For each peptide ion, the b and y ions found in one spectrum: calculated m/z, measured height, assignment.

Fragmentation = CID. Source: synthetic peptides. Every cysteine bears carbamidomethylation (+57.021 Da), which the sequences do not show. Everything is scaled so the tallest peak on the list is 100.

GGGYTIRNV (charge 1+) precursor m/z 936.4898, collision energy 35
> (879.468) 3.4 <y8>
> (822.447) 10.2 <y7>
> (819.411) 49.4 <b8>
> (765.425) 4.0 <y6>
> (705.368) 100.0 <b7>
> (602.362) 3.4 <y5>
> (549.267) 8.2 <b6>
> (501.314) 10.7 <y4>
> (436.183) 8.9 <b5>
> (388.230) 5.9 <y3>
> (335.135) 2.4 <b4>

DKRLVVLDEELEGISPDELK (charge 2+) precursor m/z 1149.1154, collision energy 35
> (1908.991) 5.4 <b17>
> (1898.000) 0.8 <y17>
> (1793.964) 1.5 <b16>
> (1784.916) 0.6 <y16>
> (1696.912) 5.3 <b15>
> (1685.848) 1.7 <y15>
> (1609.880) 13.4 <b14>
> (1586.780) 2.7 <y14>
> (1496.796) 2.3 <b13>
> (1473.696) 3.4 <y13>
> (1439.774) 10.9 <b12>
> (1358.669) 19.6 <y12>
> (1310.731) 3.5 <b11>
> (1229.626) 2.8 <y11>
> (1197.647) 4.2 <b10>
> (1100.583) 5.7 <y10>
> (1091.602) 100.0 <y19++>
> (1076.063) 5.3 <b19++>
> (1068.605) 4.1 <b9>
> (1027.554) 7.3 <y18++>
> (1019.521) 7.3 <b18++>
> (987.499) 3.9 <y9>
> (954.999) 2.4 <b17++>
> (939.562) 22.6 <b8>
> (897.486) 1.3 <b16++>
> (892.962) 0.6 <y16++>
> (858.457) 14.8 <y8>
> (848.959) 0.9 <b15++>
> (824.535) 10.4 <b7>
> (805.443) 1.2 <b14++>
> (801.435) 1.2 <y7>
> (748.901) 1.1 <b13++>
> (737.351) 0.3 <y13++>
> (720.391) 0.2 <b12++>
> (711.451) 3.0 <b6>
> (688.351) 15.6 <y6>
> (655.869) 0.2 <b11++>
> (615.317) 0.3 <y11++>
> (612.383) 1.3 <b5>
> (601.319) 8.5 <y5>
> (599.327) 0.4 <b10++>
> (513.314) 0.7 <b4>
> (504.266) 1.0 <y4>
> (400.230) 0.5 <b3>
> (389.239) 1.7 <y3>

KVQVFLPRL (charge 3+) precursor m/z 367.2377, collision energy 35
> (744.477) 0.1 <y6>
> (715.450) 4.3 <b6>
> (645.408) 3.1 <y5>
> (602.366) 40.6 <b5>
> (498.340) 26.3 <y4>
> (486.305) 0.3 <y8++>
> (484.806) 0.5 <b8++>
> (455.298) 20.4 <b4>
> (406.755) 0.1 <b7++>
> (385.256) 100.0 <y3>
> (372.742) 0.2 <y6++>
> (358.229) 78.9 <b6++>
> (356.229) 2.8 <b3>
> (323.208) 6.8 <y5++>
> (301.687) 24.7 <b5++>
> (288.203) 7.7 <y2>
> (249.674) 5.3 <y4++>
> (228.171) 1.1 <b2>
> (228.152) 1.1 <b4++>
> (193.132) 11.3 <y3++>
> (178.618) 0.1 <b3++>
> (132.102) 0.3 <y1>

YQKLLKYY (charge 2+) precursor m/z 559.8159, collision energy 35
> (955.561) 3.5 <y7>
> (937.551) 16.0 <b7>
> (827.503) 84.0 <y6>
> (774.487) 34.4 <b6>
> (699.408) 33.4 <y5>
> (646.392) 44.4 <b5>
> (586.324) 16.9 <y4>
> (533.308) 25.6 <b4>
> (478.284) 17.5 <y7++>
> (473.239) 22.9 <y3>
> (469.279) 100.0 <b7++>
> (420.224) 8.2 <b3>
> (414.255) 9.1 <y6++>
> (387.747) 5.6 <b6++>
> (350.207) 0.8 <y5++>
> (345.145) 43.7 <y2>
> (323.700) 0.6 <b5++>
> (292.129) 44.5 <b2>
> (267.158) 0.5 <b4++>
> (182.081) 10.4 <y1>

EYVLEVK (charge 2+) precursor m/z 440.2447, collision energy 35
> (750.440) 0.2 <y6>
> (733.377) 0.4 <b6>
> (634.308) 2.6 <b5>
> (587.376) 15.6 <y5>
> (505.266) 0.8 <b4>
> (488.308) 58.4 <y4>
> (392.182) 0.9 <b3>
> (375.224) 100.0 <y3>
> (294.192) 3.4 <y5++>
> (293.113) 2.7 <b2>
> (246.181) 46.7 <y2>
> (244.658) 0.1 <y4++>
> (147.113) 7.4 <y1>

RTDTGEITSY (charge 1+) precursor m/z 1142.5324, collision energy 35
> (986.431) 3.0 <y9>
> (961.458) 51.8 <b9>
> (885.384) 0.6 <y8>
> (874.427) 13.4 <b8>
> (773.379) 16.6 <b7>
> (770.357) 2.1 <y7>
> (669.309) 1.3 <y6>
> (660.295) 100.0 <b6>
> (531.252) 16.2 <b5>
> (483.245) 2.9 <y4>
> (474.231) 10.5 <b4>
> (373.183) 81.2 <b3>
> (370.161) 1.3 <y3>

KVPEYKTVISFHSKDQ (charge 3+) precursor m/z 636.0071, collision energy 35
> (1581.791) 0.1 <y13>
> (1452.748) 0.1 <y12>
> (1292.725) 0.2 <b11>
> (1289.685) 0.3 <y11>
> (1161.590) 0.9 <y10>
> (1145.656) 0.2 <b10>
> (1060.542) 0.7 <y9>
> (1058.625) 0.6 <b9>
> (961.474) 1.8 <y8>
> (945.540) 0.5 <b8>
> (889.460) 13.8 <y15++>
> (880.473) 17.5 <b15++>
> (848.390) 4.6 <y7>
> (846.472) 1.0 <b7>
> (839.925) 100.0 <y14++>
> (822.959) 4.3 <b14++>
> (791.399) 2.5 <y13++>
> (761.358) 1.7 <y6>
> (758.912) 2.1 <b13++>
> (745.424) 1.2 <b6>
> (726.878) 6.8 <y12++>
> (715.396) 2.8 <b12++>
> (645.346) 1.3 <y11++>
> (617.329) 3.6 <b5>
> (614.289) 6.8 <y5>
> (581.299) 3.6 <y10++>
> (573.332) 1.2 <b10++>
> (530.775) 1.9 <y9++>
> (529.816) 1.6 <b9++>
> (481.241) 0.9 <y8++>
> (477.230) 2.7 <y4>
> (473.274) 0.8 <b8++>
> (454.266) 0.7 <b4>
> (424.698) 1.0 <y7++>
> (390.198) 1.4 <y3>
> (381.182) 0.5 <y6++>
> (373.216) 0.4 <b6++>
> (325.223) 0.2 <b3>
> (309.168) 0.1 <b5++>
> (307.648) 1.0 <y5++>
> (262.103) 0.7 <y2>
> (239.119) 0.1 <y4++>
> (228.171) 2.0 <b2>